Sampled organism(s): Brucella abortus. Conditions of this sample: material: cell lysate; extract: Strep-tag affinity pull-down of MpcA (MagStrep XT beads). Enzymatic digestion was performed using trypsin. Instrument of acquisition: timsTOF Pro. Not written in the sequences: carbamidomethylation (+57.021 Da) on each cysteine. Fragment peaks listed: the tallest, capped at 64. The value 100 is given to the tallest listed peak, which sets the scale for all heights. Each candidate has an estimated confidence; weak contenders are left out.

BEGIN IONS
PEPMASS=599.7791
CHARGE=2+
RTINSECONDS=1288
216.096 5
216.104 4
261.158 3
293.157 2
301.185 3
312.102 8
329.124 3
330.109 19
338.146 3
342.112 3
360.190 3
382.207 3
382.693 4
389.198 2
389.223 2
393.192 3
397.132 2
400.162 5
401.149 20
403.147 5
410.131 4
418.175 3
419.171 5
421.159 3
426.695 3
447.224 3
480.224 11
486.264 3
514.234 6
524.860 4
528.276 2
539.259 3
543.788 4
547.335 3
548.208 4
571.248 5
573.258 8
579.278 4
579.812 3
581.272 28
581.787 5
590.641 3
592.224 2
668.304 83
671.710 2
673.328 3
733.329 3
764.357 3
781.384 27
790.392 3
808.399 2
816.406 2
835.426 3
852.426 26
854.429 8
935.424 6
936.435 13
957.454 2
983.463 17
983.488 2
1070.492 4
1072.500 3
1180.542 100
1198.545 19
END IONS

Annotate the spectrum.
[(393.192, "y3 +SMR"), (480.224, "y4 +S"), (581.272, "y5 +T"), (668.304, "y6 +S"), (781.384, "y7 +L"), (852.426, "y8 +A"), (983.463, "y9 +M"), (1070.492, "y10 +S"), (216.096, "b2 +QS"), (418.175, "b4 +MA"), (764.357, "y7-NH3"), (329.124, "b3-H2O"), (330.109, "b3-NH3"), (400.162, "b4-H2O"), (401.149, "b4-NH3"), (514.234, "b5-NH3")]

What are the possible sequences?
QSMALSTSSMR
Conf.: 99%
Other contenders: none in contention

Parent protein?
Uncharacterized protein (BruAb1_1698, Q57BG7), residues 120 to 130.

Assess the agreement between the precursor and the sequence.
Error -3.8 ppm vs. calculated m/z 599.7814.